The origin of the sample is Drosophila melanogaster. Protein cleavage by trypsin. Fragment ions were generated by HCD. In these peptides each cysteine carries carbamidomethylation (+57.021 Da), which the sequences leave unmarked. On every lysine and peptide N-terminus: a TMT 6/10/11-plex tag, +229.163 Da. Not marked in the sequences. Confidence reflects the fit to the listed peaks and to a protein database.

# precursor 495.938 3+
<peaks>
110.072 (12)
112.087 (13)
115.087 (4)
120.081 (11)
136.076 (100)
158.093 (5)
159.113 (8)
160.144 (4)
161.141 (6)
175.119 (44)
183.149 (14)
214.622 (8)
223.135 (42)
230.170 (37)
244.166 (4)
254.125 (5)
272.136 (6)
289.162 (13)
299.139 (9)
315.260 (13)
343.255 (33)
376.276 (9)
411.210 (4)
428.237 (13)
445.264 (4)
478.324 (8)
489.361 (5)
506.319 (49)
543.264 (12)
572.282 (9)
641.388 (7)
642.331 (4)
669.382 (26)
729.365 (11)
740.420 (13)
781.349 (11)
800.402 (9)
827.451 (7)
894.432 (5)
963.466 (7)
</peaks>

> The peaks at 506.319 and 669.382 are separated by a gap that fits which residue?
Delta = 163.063; match: tyrosine (Y) (residue mass 163.063).

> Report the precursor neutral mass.
Evaluating 3 × (m/z − 1.00728) gives 1484.792 Da.

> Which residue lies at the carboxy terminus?
The residue is arginine (R).

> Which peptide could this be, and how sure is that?
LYYASVDNRR (prob. 0.98)

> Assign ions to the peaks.
175.119 (y1), 445.264 (y3), 223.135 (y3²⁺), 572.282 (y9²⁺), 343.255 (b1), 506.319 (b2), 669.382 (b3), 740.420 (b4), 827.451 (b5), 158.093 (y1-NH3), 428.237 (y3-NH3), 214.622 (y3-NH3²⁺), 543.264 (y4-NH3), 272.136 (y4-NH3²⁺), 642.331 (y5-NH3), 729.365 (y6-NH3), 800.402 (y7-NH3), 963.466 (y8-NH3), 315.260 (a1), 478.324 (a2), 641.388 (a3), 112.087 (R-NH3 immonium), 136.076 (Y immonium), 230.170 (cleaved tag)

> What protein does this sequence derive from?
NTF2-related export protein (Nxt1, Q9V3H8), residues 22 to 31.

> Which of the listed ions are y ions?
y1, y3 and y9.